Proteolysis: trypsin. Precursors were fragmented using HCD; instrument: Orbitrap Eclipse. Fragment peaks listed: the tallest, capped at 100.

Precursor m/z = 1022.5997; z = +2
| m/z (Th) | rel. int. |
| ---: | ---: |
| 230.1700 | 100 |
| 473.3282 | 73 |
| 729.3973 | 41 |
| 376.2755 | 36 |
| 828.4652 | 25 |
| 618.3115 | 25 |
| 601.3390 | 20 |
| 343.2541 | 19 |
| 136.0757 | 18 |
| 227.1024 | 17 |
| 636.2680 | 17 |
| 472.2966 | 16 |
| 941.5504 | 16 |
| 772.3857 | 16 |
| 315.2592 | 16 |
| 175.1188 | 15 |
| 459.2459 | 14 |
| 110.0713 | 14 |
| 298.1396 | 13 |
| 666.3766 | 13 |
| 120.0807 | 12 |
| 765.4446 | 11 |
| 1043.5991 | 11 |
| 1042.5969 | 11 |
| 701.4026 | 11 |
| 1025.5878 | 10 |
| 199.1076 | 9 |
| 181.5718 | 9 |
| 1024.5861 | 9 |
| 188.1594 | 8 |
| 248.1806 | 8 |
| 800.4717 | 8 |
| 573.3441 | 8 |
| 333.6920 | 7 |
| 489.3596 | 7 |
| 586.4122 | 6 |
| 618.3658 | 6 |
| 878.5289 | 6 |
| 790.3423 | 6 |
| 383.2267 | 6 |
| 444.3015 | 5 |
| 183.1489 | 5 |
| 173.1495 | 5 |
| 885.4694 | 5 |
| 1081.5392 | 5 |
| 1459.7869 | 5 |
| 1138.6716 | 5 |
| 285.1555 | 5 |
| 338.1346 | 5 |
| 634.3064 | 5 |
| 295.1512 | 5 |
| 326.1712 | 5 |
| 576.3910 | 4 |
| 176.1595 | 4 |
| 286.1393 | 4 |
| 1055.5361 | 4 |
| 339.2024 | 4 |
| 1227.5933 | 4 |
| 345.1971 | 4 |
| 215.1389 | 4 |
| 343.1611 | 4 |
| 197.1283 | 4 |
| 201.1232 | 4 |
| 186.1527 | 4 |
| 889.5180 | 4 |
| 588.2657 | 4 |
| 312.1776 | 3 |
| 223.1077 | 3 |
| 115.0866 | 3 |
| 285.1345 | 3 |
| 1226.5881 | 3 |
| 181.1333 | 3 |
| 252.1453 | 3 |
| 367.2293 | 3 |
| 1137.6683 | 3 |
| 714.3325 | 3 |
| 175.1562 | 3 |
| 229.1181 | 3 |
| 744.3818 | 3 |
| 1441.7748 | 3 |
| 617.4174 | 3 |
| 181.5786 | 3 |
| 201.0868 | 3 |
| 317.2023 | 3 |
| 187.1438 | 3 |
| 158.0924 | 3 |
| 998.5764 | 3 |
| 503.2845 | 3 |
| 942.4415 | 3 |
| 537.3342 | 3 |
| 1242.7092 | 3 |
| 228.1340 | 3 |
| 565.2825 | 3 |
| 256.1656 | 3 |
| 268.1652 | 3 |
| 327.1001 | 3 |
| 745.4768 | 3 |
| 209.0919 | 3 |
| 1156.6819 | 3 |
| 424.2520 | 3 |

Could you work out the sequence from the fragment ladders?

The precursor's neutral mass is 2043.185 Da, given m/z 1022.5997 and charge 2+.

The y series goes from the C-terminus, and its starting value is water plus a proton (19.018):
y1 376.2755: +357.2577 = K(+229.16)
y2 473.3282: +97.0527 = P
y3 586.4122: +113.0840 = L/I
y(n) 889.5180: +303.1058 = a gap that this step does not resolve
What is left from the last y ion to MH+: 1154.67 = a gap that this step does not resolve

From a start of one proton (1.007), the b ions read from the N-terminal end:
b1 343.2541: +342.2468 = L/I with the terminal +229.16
b2 472.2966: +129.0425 = E
b3 601.3390: +129.0424 = E
b4 729.3973: +128.0583 = Q
b5 828.4652: +99.0679 = V
b6 941.5504: +113.0852 = L/I
b7 1042.5969: +101.0465 = T
b9 1242.7092: +200.1123 = a gap that could be L/I + S, or T + V

Between the cleavages of b 1042.5969 and y 889.5180, by the precursor mass: 113.08 = L/I
Between the cleavages of b 1242.7092 and y 889.5180, by the precursor mass: 87.03 = S
Between the cleavages of b 1242.7092 and y 586.4122, by the precursor mass: 216.08 = a gap that could be D + T, or E + S

Putting the steps together: [+229.1629]-LEEQVLTLS[gap 216.08]LPK[+229.1629]. This is not a full sequence. Read L as L or I.

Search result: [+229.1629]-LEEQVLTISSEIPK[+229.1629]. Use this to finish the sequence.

SE weighs 216.075, for the gap of 216.08.
Peptide mass: 2043.187 Da (calculated).

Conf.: 99%
Peaks accounted for: 376.2755: y1 +K[+229.1629]; 473.3282: y2 +P; 586.4122: y3 +I; 889.5180: y6 +SSE; 343.2541: b1 +[+229.1629]-L; 472.2966: b2 +E; 601.3390: b3 +E; 729.3973: b4 +Q; 828.4652: b5 +V; 941.5504: b6 +L; 1042.5969: b7 +T; 1242.7092: b9 +IS; 1024.5861: b7-H2O; 1137.6683: b8-H2O; 315.2592: a1; 444.3015: a2; 573.3441: a3; 701.4026: a4; 800.4717: a5; 230.1700: whole tag; 1025.5878: b7-H2O isotope; 1043.5991: b7 isotope